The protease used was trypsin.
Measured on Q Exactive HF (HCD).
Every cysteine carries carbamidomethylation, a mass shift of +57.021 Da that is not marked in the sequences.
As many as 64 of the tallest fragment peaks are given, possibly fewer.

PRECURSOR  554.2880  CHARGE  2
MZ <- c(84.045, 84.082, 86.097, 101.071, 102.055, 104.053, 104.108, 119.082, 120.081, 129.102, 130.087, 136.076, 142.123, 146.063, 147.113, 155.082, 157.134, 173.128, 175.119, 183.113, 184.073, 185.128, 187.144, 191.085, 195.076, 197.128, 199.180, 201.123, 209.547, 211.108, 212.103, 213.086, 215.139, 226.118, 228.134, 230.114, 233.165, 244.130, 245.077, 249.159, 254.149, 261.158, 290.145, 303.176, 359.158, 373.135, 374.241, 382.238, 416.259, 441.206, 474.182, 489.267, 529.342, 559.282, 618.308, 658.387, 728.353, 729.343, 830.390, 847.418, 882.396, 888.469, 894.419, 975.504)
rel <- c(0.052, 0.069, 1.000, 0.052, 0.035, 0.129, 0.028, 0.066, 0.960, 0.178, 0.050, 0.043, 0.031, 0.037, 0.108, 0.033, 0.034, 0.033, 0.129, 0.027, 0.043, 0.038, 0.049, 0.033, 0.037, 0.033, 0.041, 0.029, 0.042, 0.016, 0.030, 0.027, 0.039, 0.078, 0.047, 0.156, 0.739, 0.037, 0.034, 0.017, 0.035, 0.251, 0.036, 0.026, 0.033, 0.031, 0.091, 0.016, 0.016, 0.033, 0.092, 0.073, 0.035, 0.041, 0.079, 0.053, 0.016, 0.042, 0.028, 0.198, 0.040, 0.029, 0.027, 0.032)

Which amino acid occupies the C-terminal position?
K = lysine.

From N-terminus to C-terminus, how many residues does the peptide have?
The peptide has 9 residues.

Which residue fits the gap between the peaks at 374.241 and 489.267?
The interval measures 115.026 and matches aspartate (D), residue mass 115.027.

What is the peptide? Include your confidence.
1) FITQEDLNK: very high

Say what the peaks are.
imm(E-H2O) (84.045), imm(K-NH3) (84.082), imm(L/I) (86.097), imm(Q) (101.071), imm(E) (102.055), imm(F) (120.081), y1-H2O (129.102), y1-NH3 (130.087), y1 (147.113), int. IT-CO (187.144), int. IT-H2O (197.128), int. TQ-H2O (212.103), int. IT (215.139), int. LN (228.134), int. TQ (230.114), a2 (233.165), y2-NH3 (244.130), int. ED (245.077), b2 (261.158), int. TQE (359.158), int. QED (373.135), y3 (374.241), int. TQED (474.182), y4 (489.267), y5 (618.308), y6-H2O (728.353), y6-NH3 (729.343), b7-NH3 (830.390), b7 (847.418)
Likely interfering peptide: MSTEEIIQR (2+, m/z 553.78): y1 (175.119), y2 (303.176), y3 (416.259), y4 (529.342), y5 (658.387), y8 (975.504)